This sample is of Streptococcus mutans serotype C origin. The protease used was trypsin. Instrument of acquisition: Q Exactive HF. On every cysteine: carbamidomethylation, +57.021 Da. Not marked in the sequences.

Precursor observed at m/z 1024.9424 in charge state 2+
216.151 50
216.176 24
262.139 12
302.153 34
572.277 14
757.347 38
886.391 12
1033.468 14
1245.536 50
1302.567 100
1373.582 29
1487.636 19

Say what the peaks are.
y2 +DK 262.139
y4 +FY 572.277
y6 +GQ 757.347
y7 +E 886.391
y8 +F 1033.468
y10 +PD 1245.536
y11 +G 1302.567
y12 +A 1373.582
y13 +N 1487.636
b3 +GIM 302.153

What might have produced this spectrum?
GIMMENAGPDFEGQFYDK (prob. 99%)

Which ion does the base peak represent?
You are looking at y11 at m/z 1302.567, which corresponds to the last 11 residues (GPDFEGQFYDK), charge 1+.

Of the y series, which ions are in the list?
y2, y4, y6, y7, y8, y10, y11, y12 and y13.

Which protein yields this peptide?
Isoleucine--tRNA ligase (ileS, Q8DVD3), residues 354 to 371.